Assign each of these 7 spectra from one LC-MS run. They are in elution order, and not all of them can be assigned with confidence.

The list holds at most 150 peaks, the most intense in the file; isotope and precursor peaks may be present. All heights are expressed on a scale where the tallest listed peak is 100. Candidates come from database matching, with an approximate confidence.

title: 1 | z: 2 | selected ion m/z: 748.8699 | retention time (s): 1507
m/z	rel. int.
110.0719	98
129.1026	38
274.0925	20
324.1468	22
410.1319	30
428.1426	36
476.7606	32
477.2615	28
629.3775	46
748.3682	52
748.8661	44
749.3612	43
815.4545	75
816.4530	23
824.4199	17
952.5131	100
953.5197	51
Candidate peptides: {"EDNSVHWTRPQK": "strong, 90%"}
Elemental formula: C64H97N21O21 | Monoisotopic mass: 1495.7168 Da | Explained intensity: 84% | Protein: Alpha-2-macroglobulin (A2M, F6RI47)
Fragment ions:
  110.0719 immonium H
  129.1026 y1-H2O
  324.1468 internal HW
  428.1426 b4-H2O
  476.7606 y7++
  477.2615 y7++ isotope
  629.3775 y5
  748.8661 parent++
  749.3612 parent++ isotope
  815.4545 y6
  816.4530 y6 isotope
  952.5131 y7
  953.5197 y7 isotope

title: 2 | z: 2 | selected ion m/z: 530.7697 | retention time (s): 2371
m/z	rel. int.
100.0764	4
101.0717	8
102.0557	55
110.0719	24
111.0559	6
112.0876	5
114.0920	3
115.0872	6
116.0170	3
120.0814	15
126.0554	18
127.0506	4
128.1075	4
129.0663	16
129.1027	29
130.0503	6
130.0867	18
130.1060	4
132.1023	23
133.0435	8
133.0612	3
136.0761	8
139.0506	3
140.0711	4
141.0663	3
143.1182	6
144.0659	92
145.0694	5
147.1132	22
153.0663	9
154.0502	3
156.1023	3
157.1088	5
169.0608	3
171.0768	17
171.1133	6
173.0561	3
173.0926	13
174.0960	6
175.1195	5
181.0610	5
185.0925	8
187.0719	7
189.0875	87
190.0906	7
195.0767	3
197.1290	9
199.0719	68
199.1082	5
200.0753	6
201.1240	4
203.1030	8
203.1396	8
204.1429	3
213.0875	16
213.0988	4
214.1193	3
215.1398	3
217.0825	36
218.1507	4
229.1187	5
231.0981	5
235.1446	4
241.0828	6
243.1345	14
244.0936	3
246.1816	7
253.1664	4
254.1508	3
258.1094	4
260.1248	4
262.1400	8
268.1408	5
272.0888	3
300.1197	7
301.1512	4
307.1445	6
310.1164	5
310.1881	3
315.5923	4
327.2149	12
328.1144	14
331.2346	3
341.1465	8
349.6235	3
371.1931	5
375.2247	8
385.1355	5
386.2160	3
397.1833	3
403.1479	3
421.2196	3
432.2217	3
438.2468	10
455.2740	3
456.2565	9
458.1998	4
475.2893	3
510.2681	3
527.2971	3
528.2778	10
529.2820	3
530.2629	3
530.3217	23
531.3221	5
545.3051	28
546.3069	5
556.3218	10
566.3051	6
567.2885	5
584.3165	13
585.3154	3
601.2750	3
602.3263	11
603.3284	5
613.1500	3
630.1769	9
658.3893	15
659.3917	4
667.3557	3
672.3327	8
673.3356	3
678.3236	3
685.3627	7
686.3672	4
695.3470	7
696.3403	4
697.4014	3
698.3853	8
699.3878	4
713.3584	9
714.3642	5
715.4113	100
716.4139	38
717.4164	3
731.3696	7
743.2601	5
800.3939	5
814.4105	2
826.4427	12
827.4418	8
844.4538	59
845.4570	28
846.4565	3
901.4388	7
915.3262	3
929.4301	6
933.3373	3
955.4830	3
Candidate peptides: {"DTEGLRQEL": "very strong, 99%"}
Elemental formula: C43H73N13O18 | Monoisotopic mass: 1059.5197 Da | Explained intensity: 52% | Protein: Apolipoprotein A-I (APOA1, A0A9L0RR06)
Fragment ions:
  101.0717 immonium Q
  102.0557 immonium E
  112.0876 immonium R-NH3
  114.0920 y1-H2O
  132.1023 y1
  143.1182 internal GL-CO
  169.0608 internal EG-H2O
  171.1133 internal GL
  187.0719 internal EG
  189.0875 a2
  190.0906 a2 isotope
  199.0719 b2-H2O
  200.0753 b2-H2O isotope
  203.1030 internal TE-CO
  213.0875 internal TE-H2O
  217.0825 b2
  231.0981 internal TE
  243.1345 y2-H2O
  258.1094 internal QE
  327.2149 internal GLR
  328.1144 b3-H2O
  371.1931 y3-H2O
  385.1355 b4-H2O
  403.1479 b4
  455.2740 internal GLRQ
  456.2565 internal EGLR
  527.2971 y4-H2O
  528.2778 y4-NH3
  529.2820 y4-NH3 isotope
  545.3051 y4
  546.3069 y4 isotope
  658.3893 y5
  659.3917 y5 isotope
  672.3327 b6
  673.3356 b6 isotope
  697.4014 y6-H2O
  698.3853 y6-NH3
  699.3878 y6-NH3 isotope
  715.4113 y6
  716.4139 y6 isotope
  717.4164 y6 2nd isotope
  800.3939 b7
  826.4427 y7-H2O
  827.4418 y7-H2O isotope
  844.4538 y7
  845.4570 y7 isotope
  846.4565 y7 2nd isotope
  901.4388 a8
  929.4301 b8

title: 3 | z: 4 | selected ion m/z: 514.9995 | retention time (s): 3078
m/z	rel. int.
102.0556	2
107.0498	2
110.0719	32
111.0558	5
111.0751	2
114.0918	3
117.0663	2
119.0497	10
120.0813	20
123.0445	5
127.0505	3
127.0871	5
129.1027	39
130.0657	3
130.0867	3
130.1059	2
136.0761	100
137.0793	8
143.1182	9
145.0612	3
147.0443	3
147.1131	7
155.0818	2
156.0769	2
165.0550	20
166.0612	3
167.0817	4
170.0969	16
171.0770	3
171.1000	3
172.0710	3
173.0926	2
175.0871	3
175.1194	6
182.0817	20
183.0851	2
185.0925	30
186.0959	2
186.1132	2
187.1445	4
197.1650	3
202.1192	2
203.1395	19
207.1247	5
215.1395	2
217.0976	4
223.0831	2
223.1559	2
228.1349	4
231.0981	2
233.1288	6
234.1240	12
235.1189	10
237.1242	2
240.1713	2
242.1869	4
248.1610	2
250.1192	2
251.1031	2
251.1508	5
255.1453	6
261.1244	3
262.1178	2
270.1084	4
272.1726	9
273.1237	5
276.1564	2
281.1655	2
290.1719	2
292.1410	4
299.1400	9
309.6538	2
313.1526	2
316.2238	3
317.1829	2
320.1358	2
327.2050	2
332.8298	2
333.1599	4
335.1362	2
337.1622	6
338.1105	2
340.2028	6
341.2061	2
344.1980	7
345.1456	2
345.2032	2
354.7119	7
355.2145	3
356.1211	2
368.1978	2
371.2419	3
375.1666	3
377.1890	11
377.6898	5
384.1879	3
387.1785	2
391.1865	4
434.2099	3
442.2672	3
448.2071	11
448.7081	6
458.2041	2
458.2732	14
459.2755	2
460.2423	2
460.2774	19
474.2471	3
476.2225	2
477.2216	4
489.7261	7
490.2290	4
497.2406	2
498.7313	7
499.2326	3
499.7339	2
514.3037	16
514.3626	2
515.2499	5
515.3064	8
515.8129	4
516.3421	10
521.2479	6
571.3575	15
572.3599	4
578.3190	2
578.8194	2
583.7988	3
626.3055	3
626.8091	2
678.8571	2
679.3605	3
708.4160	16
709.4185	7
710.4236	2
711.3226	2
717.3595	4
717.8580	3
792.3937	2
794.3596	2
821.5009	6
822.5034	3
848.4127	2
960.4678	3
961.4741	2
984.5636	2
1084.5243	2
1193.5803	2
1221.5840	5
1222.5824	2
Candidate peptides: {"NFASRPYTFHPHGVTYY": "weak, 55%"}
Fragment ions:
  110.0719 immonium H
  111.0751 immonium H isotope
  120.0813 immonium F
  136.0761 immonium Y
  137.0793 immonium Y isotope
  182.0817 y1
  183.0851 y1 isotope
  234.1240 a2
  262.1178 b2
  292.1410 internal PHG
  333.1599 b3
  345.1456 y2
  848.4127 b15-NH3++
  1084.5243 b9
  1221.5840 b10
  1222.5824 b10 isotope

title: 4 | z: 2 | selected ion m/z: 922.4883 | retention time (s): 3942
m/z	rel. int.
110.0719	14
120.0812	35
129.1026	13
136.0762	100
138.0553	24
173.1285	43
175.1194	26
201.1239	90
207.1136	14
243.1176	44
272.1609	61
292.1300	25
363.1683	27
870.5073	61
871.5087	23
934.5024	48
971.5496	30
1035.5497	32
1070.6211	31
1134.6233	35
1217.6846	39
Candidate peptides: {"SLAYQFVTPLTSM(ox)TIR": "weak, 50%", "SLAYQFVTP(ox)LTSMTIR": "weak, 40%"}
Too few site-determining ions to place the modification firmly.
Protein: Inter-alpha-trypsin inhibitor heavy chain H1 (ITIH1, A0A9L0S1S1)
Fragment ions (first sequence):
  120.0812 immonium F
  136.0762 immonium Y
  173.1285 a2
  175.1194 y1
  201.1239 b2
  272.1609 b3
  292.1300 internal YQ
  363.1683 internal AYQ
  870.5073 y8-CH4SO
  871.5087 y8-CH4SO isotope
  934.5024 y8
  971.5496 y9-CH4SO
  1035.5497 y9
  1070.6211 y10-CH4SO
  1134.6233 y10
  1217.6846 y11-CH4SO

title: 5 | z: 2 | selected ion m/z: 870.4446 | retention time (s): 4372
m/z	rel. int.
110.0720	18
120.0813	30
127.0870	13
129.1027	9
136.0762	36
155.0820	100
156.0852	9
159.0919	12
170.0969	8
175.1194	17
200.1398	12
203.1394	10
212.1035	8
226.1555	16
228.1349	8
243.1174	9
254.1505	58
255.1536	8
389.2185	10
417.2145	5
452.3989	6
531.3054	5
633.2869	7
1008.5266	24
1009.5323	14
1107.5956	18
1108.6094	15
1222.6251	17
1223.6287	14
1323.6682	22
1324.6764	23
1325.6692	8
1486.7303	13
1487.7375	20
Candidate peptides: {"PGVYTDVSNYLGWIR": "very strong, 99%"}
Elemental formula: C81H118N20O23 | Monoisotopic mass: 1738.8679 Da | Explained intensity: 78% | Protein: Coagulation factor XII (F12, F7DGR1)
Fragment ions:
  127.0870 a2
  136.0762 immonium Y
  155.0820 b2
  156.0852 b2 isotope
  159.0919 immonium W
  175.1194 y1
  226.1555 a3
  254.1505 b3
  255.1536 b3 isotope
  389.2185 a4
  417.2145 b4
  531.3054 y4
  633.2869 b6
  1008.5266 y8
  1009.5323 y8 isotope
  1107.5956 y9
  1222.6251 y10
  1223.6287 y10 isotope
  1323.6682 y11
  1324.6764 y11 isotope
  1325.6692 y11 2nd isotope
  1486.7303 y12
  1487.7375 y12 isotope

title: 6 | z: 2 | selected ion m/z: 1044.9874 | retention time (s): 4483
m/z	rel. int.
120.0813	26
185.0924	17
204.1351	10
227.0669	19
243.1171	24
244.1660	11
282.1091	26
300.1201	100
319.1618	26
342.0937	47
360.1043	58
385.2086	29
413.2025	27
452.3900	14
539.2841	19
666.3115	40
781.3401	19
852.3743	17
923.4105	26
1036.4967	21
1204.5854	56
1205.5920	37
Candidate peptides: {"EDDLPSDLPALAADFAED(cam)K": "very weak, 30%", "EDDLPSDLPALAADFAEDK(cam)": "very weak, 5%"}
Too few site-determining ions to place the modification firmly.
Fragment ions (first sequence):
  120.0813 immonium F
  185.0924 internal PS
  227.0669 b2-H2O
  282.1091 internal PSD-H2O
  300.1201 internal PSD
  319.1618 y2
  342.0937 b3-H2O
  360.1043 b3
  413.2025 internal DLPS
  539.2841 internal PALAAD
  666.3115 y5
  781.3401 y6
  852.3743 y7
  923.4105 y8
  1036.4967 y9
  1204.5854 y11
  1205.5920 y11 isotope

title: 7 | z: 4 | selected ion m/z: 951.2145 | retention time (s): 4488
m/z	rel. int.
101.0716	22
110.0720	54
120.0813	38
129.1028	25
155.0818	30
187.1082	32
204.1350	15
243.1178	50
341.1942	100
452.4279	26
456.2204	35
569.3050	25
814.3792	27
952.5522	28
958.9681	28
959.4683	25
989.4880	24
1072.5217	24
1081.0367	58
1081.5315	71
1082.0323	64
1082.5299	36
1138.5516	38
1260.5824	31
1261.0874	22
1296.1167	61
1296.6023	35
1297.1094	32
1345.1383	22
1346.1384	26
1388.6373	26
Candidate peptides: {"VSN(deam)GAGPMVVSLVADENPFAQGALRSEDC(cam)FILDHGK": "weak, 55%", "VSNGAGPMVVSLVADEN(deam)PFAQGALRSEDC(cam)FILDHGK": "very weak, 30%"}
Too few site-determining ions to place the modification firmly.
Protein: Gelsolin (GSN, Q28372)
Fragment ions (first sequence):
  101.0716 immonium Q
  110.0720 immonium H
  120.0813 immonium F
  129.1028 y1-H2O
  155.0818 internal GP
  187.1082 b2
  204.1350 y2
  341.1942 y3
  456.2204 y4
  569.3050 y5
  814.3792 b9
  958.9681 y17++
  959.4683 y17++ isotope
  989.4880 y8
  1072.5217 y19-NH3++
  1081.0367 y19++
  1081.5315 y19++ isotope
  1082.0323 y19++ 2nd isotope
  1082.5299 y19++ 3rd isotope
  1345.1383 y24++

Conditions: organism=Equus caballus. Methodological study optimising the collection and processing of equine synovial fluid for NMR metabolomics and LC-MS/MS proteomics. The proteomics part tests reproducibility of native synovial fluid digestion versus ProteoMiner bead enrichment, on-bead digestion, and the addition of a Lys-C pre-digestion step before trypsin, with replicate digests. Experimental condition: material: synovial fluid; digestion: Lys-C then trypsin. The proteins underwent trypsin digestion. Tandem mass spectra were obtained on Q Exactive.